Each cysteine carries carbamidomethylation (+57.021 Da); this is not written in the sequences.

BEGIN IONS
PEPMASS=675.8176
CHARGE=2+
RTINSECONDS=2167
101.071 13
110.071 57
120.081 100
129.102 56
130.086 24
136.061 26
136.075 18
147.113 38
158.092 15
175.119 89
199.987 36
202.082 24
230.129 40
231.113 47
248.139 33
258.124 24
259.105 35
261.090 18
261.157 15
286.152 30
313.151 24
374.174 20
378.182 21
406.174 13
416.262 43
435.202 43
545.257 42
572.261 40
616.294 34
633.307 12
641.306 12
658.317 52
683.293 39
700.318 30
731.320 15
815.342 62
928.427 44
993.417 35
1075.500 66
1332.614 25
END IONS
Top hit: QFFLDQHGCAK
Confidence in the match: confident
Calculated monoisotopic mass: 1349.6187 Da
Error: +1.5 ppm
Share of listed intensity explained: 53%
Observed mass: 1349.621 Da
Order not shown by the fragments: Q1-F2, C9-A10
Identified fragments: 147.113 = y(1), 378.182 = y(3), 435.202 = y(4), 572.261 = y(5), 700.318 = y(6), 815.342 = y(7), 928.427 = y(8), 1075.500 = y(9), 129.102 = y(1)-H2O, 130.086 = y(1)-NH3, 683.293 = y(6)-NH3, 258.124 = b(2)-H2O, 259.105 = b(2)-NH3, 406.174 = b(3)-NH3, 633.307 = b(5)-H2O, 101.071 = a(1), 248.139 = a(2), 110.071 = imm. H, 120.081 = imm. F

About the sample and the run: Proteolysis: trypsin. Instrument used: Q Exactive.